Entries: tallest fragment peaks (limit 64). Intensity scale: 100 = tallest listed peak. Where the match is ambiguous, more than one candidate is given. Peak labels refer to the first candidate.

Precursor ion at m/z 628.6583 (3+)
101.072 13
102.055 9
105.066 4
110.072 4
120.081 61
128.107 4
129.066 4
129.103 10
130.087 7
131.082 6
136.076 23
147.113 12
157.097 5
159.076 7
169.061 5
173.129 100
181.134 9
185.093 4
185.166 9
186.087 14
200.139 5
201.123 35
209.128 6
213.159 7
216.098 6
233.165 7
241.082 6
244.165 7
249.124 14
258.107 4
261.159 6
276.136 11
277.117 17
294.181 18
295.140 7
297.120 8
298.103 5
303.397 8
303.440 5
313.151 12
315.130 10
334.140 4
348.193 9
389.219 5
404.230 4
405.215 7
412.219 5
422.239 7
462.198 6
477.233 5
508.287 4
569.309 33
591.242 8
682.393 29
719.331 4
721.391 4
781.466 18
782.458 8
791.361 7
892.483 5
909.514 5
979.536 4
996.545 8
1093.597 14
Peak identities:
173.129 → a2
120.081 → imm. F
201.123 → b2
569.309 → y4
682.393 → y5
294.181 → y2
781.466 → y6
277.117 → internal-FE
1093.597 → y9
186.087 → internal-GQ
249.124 → internal-FE-CO
101.072 → imm. Q
147.113 → y1
313.151 → internal-PSQ
276.136 → internal-FQ
129.103 → y1-H2O
315.130 → internal-EGQ
348.193 → b3
185.166 → internal-VI-CO
102.055 → imm. E
297.120 → internal-EGQ-H2O
996.545 → y8
422.239 → y3
405.215 → y3-NH3
791.361 → b7
130.087 → y1-NH3
233.165 → internal-IF-CO
213.159 → internal-VI
295.140 → internal-PSQ-H2O
462.198 → internal-FEGQ
216.098 → internal-SQ
261.159 → internal-IF
157.097 → internal-PS-CO
412.219 → internal-PSQV
892.483 → y7-NH3
477.233 → b4
909.514 → y7
389.219 → internal-IFQ
334.140 → internal-FEG
404.230 → y3-H2O
979.536 → y8-NH3
185.093 → internal-PS
258.107 → internal-QE
ID: SIFEGQEPSQVIFQFK
Reliability: confident
Alternative assignments: none found
Molecular formula: C88H130N20O26; Mass error: +3.5 ppm; Matched intensity: 81%; Cleavages seen: 12 of 15; Neutral mass: 1882.953 Da; Stretches of unproven order: S1-I2, G5-E7

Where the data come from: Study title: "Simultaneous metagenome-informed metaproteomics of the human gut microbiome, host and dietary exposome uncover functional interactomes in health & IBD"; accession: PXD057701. Organisms in this study: Homo sapiens and Mus musculus. Proteins were digested with trypsin. Fragmentation mode: HCD.